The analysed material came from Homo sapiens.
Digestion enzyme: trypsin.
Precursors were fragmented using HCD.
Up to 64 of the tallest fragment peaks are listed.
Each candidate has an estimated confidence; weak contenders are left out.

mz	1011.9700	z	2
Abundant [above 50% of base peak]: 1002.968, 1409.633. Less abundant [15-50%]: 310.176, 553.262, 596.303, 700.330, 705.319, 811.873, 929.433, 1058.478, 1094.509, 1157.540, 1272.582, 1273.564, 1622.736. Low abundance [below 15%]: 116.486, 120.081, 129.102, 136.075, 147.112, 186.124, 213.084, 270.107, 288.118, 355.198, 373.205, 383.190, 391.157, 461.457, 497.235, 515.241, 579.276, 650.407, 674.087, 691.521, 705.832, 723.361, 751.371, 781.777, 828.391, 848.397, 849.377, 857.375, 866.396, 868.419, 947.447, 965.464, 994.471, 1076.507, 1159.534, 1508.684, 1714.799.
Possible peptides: {"EGTINVHDVETQFNQ[Deamidated]YK": "75%", "EGTINVHDVETQFN[Deamidated]QYK": "25%"}
Same sequence; the site is what is uncertain.
Precursor neutral mass: 2021.925 Da
Peak identities (best match):
y1: 147.11
y2: 310.18
y4: 553.26
y5: 700.33
y6: 828.39
y7: 929.43
y8: 1058.48
y9: 1157.54
y9++: 579.28
y10: 1272.58
y11: 1409.63
y11++: 705.32
y12: 1508.68
y13: 1622.74
y13++: 811.87
y14++: 868.42
y16++: 947.45
b3: 288.12
b5: 515.24
b7: 751.37
b8: 866.40
b9: 965.46
b10: 1094.51
b15++: 857.38
y1-H2O: 129.10
b3-H2O: 270.11
b4-H2O: 383.19
b5-H2O: 497.24
b6-H2O: 596.30
b8-H2O: 848.40
b8-NH3: 849.38
b10-H2O: 1076.51
precursor-H2O++: 1002.97
internal FNQ[Deamidated]: 391.16
imm(F): 120.08
imm(Y): 136.08